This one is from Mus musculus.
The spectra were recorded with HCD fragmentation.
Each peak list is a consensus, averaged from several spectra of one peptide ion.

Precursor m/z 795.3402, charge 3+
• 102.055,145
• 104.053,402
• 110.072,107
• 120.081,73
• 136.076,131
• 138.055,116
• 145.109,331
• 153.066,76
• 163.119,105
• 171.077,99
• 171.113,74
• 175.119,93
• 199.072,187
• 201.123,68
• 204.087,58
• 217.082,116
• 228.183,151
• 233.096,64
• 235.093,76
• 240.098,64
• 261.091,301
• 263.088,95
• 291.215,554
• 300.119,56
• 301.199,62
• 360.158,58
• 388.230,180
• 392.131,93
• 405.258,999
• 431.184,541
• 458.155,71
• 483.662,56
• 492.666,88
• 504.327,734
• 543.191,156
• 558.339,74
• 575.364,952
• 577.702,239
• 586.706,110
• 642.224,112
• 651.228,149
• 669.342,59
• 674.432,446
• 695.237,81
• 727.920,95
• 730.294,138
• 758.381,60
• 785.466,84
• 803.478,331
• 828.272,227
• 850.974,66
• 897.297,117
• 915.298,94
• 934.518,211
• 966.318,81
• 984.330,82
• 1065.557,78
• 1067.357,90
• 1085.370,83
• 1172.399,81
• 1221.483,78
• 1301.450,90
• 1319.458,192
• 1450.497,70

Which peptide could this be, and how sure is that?
[+144.1021]-C[+57.0215]GS[+79.9663]PSDSSTSEMMEVAVNK[+144.1021] (prob. 99%)

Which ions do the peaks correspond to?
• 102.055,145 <Imm-E>
• 104.053,402 <Imm-M>
• 110.072,107 <none>
• 120.081,73 <none>
• 136.076,131 <none>
• 138.055,116 <none>
• 145.109,331 <cleaved tag>
• 153.066,76 <none>
• 163.119,105 <none>
• 171.077,99 <none>
• 171.113,74 <int(VA)>
• 175.119,93 <none>
• 199.072,187 <int(SE-18)>
• 201.123,68 <none>
• 204.087,58 <none>
• 217.082,116 <int(SE)>
• 228.183,151 <none>
• 233.096,64 <int(EM-28)>
• 235.093,76 <int(MM-28)>
• 240.098,64 <none>
• 261.091,301 <int(EM)>
• 263.088,95 <int(MM)>
• 291.215,554 <y1>
• 300.119,56 <int(PSD)>
• 301.199,62 <none>
• 360.158,58 <int(MEV)>
• 388.230,180 <y2-17>
• 392.131,93 <int(EMM)>
• 405.258,999 <y2>
• 431.184,541 <b3-98>
• 458.155,71 <none>
• 483.662,56 <none>
• 492.666,88 <none>
• 504.327,734 <y3>
• 543.191,156 <none>
• 558.339,74 <y4-17>
• 575.364,952 <y4>
• 577.702,239 <none>
• 586.706,110 <none>
• 642.224,112 <none>
• 651.228,149 <none>
• 669.342,59 <none>
• 674.432,446 <y5>
• 695.237,81 <b5-18>
• 727.920,95 <none>
• 730.294,138 <b6-98>
• 758.381,60 <none>
• 785.466,84 <y6-18>
• 803.478,331 <y6>
• 828.272,227 <b6>
• 850.974,66 <none>
• 897.297,117 <b7-18>
• 915.298,94 <b7>
• 934.518,211 <y7>
• 966.318,81 <none>
• 984.330,82 <b8-18>
• 1065.557,78 <y8>
• 1067.357,90 <none>
• 1085.370,83 <b9-18>
• 1172.399,81 <b10-18>
• 1221.483,78 <b11-98>
• 1301.450,90 <b11-18>
• 1319.458,192 <b11>
• 1450.497,70 <b12>

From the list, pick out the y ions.
y1, y2, y3, y4, y5, y6, y7 and y8.

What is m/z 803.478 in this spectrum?
The signal at m/z 803.478 corresponds to y6, namely the last 6 residues (EVAVNK), charge 1+.

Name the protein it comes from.
RAC-beta serine/threonine-protein kinase (Akt2, Q60823), residues 124 to 142.

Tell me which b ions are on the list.
b6, b7, b11 and b12.